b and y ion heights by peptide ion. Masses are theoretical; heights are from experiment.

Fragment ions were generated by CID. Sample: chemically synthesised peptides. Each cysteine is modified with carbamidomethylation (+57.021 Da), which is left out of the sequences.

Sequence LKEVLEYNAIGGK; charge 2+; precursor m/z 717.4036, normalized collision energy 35
1287.694:2 [b12]|1230.673:6 [b11]|1192.621:93 [y11]|1173.651:21 [b10]|1063.578:50 [y10]|1060.567:7 [b9]|989.530:5 [b8]|964.510:100 [y9]|875.487:13 [b7]|851.426:82 [y8]
722.383:16 [y7]|712.424:1 [b6]|660.862:22 [y12^2]|583.381:30 [b5]|559.320:20 [y6]|482.759:2 [y9^2]|470.297:24 [b4]|445.277:10 [y5]|374.240:9 [y4]|371.229:23 [b3]
356.716:3 [b6^2]|261.156:16 [y3]|242.186:15 [b2]

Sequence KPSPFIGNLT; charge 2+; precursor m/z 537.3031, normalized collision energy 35
954.541:65 [b9]|848.451:63 [y8]|841.457:52 [b8]|761.419:14 [y7]|727.414:9 [b7]|670.392:53 [b6]|664.366:13 [y6]|557.308:15 [b5]|517.298:13 [y5]|477.774:100 [b9^2]
421.232:16 [b8^2]|410.240:2 [b4]|404.214:13 [y4]|364.211:8 [b7^2]|347.193:4 [y3]|335.700:2 [b6^2]|313.187:9 [b3]|233.150:10 [y2]|226.155:9 [b2]

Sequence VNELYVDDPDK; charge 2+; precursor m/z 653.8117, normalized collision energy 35
1207.548:4 [y10]|1160.511:3 [b10]|1093.505:34 [y9]|964.462:39 [y8]|948.431:13 [b8]|851.378:100 [y7]|833.404:16 [b7]|718.377:15 [b6]|688.315:61 [y6]|619.309:26 [b5]
604.278:8 [y10^2]|589.246:34 [y5]|547.256:2 [y9^2]|474.219:23 [y4]|456.245:27 [b4]|359.193:16 [y3]|343.161:18 [b3]|214.119:11 [b2]

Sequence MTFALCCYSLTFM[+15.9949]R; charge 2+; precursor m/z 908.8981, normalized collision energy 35
1642.677:2 [b13]|1584.701:2 [y12]|1495.642:1 [b12]|1437.632:13 [y11]|1366.595:31 [y10]|1348.573:10 [b11]|1253.511:100 [y9]|1247.526:20 [b10]|1134.442:10 [b9]|1093.480:49 [y8]
1047.410:16 [b8]|933.450:30 [y7]|884.346:9 [b7]|843.378:6 [y13^2]|792.854:45 [y12^2]|770.387:68 [y6]|724.316:9 [b6]|719.320:8 [y11^2]|683.354:42 [y5]|627.259:4 [y9^2]
570.270:93 [y4]|564.285:12 [b5]|547.244:4 [y8^2]|469.223:35 [y3]|451.201:12 [b4]|380.164:4 [b3]|322.154:7 [y2]

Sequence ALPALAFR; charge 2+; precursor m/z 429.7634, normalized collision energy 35
674.398:14 [y6]|577.346:1 [y5]|537.340:1 [b6]|466.302:2 [b5]|394.245:1 [y7^2]|393.224:2 [y3]|337.703:100 [y6^2]|322.187:1 [y2]|185.128:4 [b2]

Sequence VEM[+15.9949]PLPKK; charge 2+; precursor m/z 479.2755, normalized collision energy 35
858.475:5 [y7]|811.438:6 [b7]|729.433:64 [y6]|683.343:2 [b6]|586.291:26 [b5]|582.397:100 [y5]|485.345:2 [y4]|473.206:4 [b4]|429.741:27 [y7^2]|406.223:2 [b7^2]
376.154:37 [b3]|372.261:35 [y3]|365.220:63 [y6^2]|275.208:2 [y2]|229.118:36 [b2]|147.113:5 [y1]

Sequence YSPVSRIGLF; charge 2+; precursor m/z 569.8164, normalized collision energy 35
973.547:3 [b9]|888.530:12 [y8]|860.462:1 [b8]|803.441:2 [b7]|791.477:2 [y7]|692.409:6 [y6]|690.357:2 [b6]|605.377:2 [y5]|488.285:5 [y9^2]|487.277:7 [b9^2]
449.276:2 [y4]|447.224:1 [b4]|444.769:100 [y8^2]|251.103:4 [b2]

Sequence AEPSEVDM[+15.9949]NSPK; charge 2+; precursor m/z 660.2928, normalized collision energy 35
1119.499:4 [y10]|935.414:1 [y8]|806.371:2 [y7]|707.303:2 [y6]|613.283:2 [b6]|592.276:1 [y5]|560.253:100 [y10^2]

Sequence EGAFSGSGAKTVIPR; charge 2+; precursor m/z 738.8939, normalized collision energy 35
1302.669:4 [b14]|1219.679:11 [y12]|1205.616:39 [b13]|1092.532:25 [b12]|1072.611:89 [y11]|993.464:7 [b11]|985.579:91 [y10]|928.557:45 [y9]|892.416:10 [b10]|841.525:66 [y8]
784.504:20 [y7]|764.321:7 [b9]|713.467:44 [y6]|693.284:3 [b8]|674.373:54 [y14^2]|645.862:35 [y13^2]|636.262:5 [b7]|610.343:100 [y12^2]|585.372:76 [y5]|549.230:3 [b6]
546.770:1 [b12^2]|536.809:63 [y11^2]|497.235:1 [b11^2]|493.293:18 [y10^2]|492.209:3 [b5]|484.324:28 [y4]|464.782:6 [y9^2]|446.712:3 [b10^2]|421.266:2 [y8^2]|405.177:2 [b4]
385.256:38 [y3]|272.172:51 [y2]|258.108:7 [b3]

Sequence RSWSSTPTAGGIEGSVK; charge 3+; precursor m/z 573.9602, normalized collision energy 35
1088.512:2 [b11]|1031.490:1 [b10]|1015.542:8 [y11]|974.469:5 [b9]|918.489:5 [y10]|903.432:7 [b8]|817.441:12 [y9]|802.384:1 [b7]|787.384:12 [b16^2]|782.386:2 [y16^2]
746.404:95 [y8]|738.870:8 [y15^2]|737.850:9 [b15^2]|705.331:100 [b6]|694.334:13 [b14^2]|689.383:44 [y7]|665.823:24 [b13^2]|645.830:2 [y14^2]|632.361:13 [y6]|604.284:8 [b5]
602.314:7 [y13^2]|601.302:24 [b12^2]|558.798:20 [y12^2]|544.760:28 [b11^2]|519.277:29 [y5]|517.252:16 [b4]|516.249:51 [b10^2]|508.275:76 [y11^2]|487.738:37 [b9^2]|459.748:5 [y10^2]
452.220:14 [b8^2]|430.220:5 [b3]|409.224:12 [y9^2]|401.696:2 [b7^2]|390.235:29 [y4]|373.706:9 [y8^2]|353.169:2 [b6^2]|345.195:3 [y7^2]|333.213:6 [y3]|316.684:2 [y6^2]
302.646:1 [b5^2]|260.142:2 [y5^2]|259.130:2 [b4^2]|246.181:3 [y2]|244.140:3 [b2]|215.614:2 [b3^2]